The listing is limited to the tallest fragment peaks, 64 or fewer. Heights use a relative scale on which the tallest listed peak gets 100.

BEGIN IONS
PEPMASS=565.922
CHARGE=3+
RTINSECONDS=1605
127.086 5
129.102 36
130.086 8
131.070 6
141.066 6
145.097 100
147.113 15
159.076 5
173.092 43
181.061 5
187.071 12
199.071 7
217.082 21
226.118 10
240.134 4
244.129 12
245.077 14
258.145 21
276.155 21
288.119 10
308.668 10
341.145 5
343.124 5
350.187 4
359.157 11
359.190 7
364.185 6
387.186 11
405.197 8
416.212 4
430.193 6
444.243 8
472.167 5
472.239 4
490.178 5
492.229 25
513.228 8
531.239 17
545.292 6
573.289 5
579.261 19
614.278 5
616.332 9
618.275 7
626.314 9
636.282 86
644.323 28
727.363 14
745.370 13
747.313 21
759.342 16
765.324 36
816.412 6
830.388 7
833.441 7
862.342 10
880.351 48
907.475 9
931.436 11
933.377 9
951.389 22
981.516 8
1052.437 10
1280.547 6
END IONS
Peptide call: TADKDLTADEGSSEEK (prob. 99%)
Mods: none; Elemental formula: C67H110N18O33; Share of listed intensity explained: 84%; Backbone bonds with an ion: 14 of 15; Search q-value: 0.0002; Observed mass: 1694.744 Da
Fragment ions:
145.097,a2+
636.282,y6+
880.351,y8+
173.092,b2+
765.324,y7+
129.102,y1-H2O+
644.323,b6+
492.229,y4+
951.389,y9+
747.313,y7-H2O+
276.155,y2+
258.145,y2-H2O+
217.082,internal-SE
579.261,y5+
531.239,b5+
147.113,y1+
727.363,b7-H2O+
245.077,internal-DE
745.370,b7+
244.129,internal-DK
187.071,internal-AD
931.436,b9+
387.186,y3-H2O+
359.157,internal-DKD
288.119,b3+
862.342,y8-H2O+
1052.437,y10+
933.377,y9-H2O+
616.332,a6+
626.314,b6-H2O+
130.086,y1-NH3+
405.197,y3+
513.228,b5-H2O+
618.275,y6-H2O+
199.071,internal-SE-H2O
364.185,b7-H2O++
1280.547,y12+
430.193,internal-ADKD
816.412,b8+
159.076,internal-AD-CO
472.239,internal-DKDL
416.212,b4+

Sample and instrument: The sample was obtained from Marchantia polymorpha. Enzymatic digestion was performed using trypsin. The instrument in this experiment was Orbitrap Exploris 480; ions were fragmented by HCD.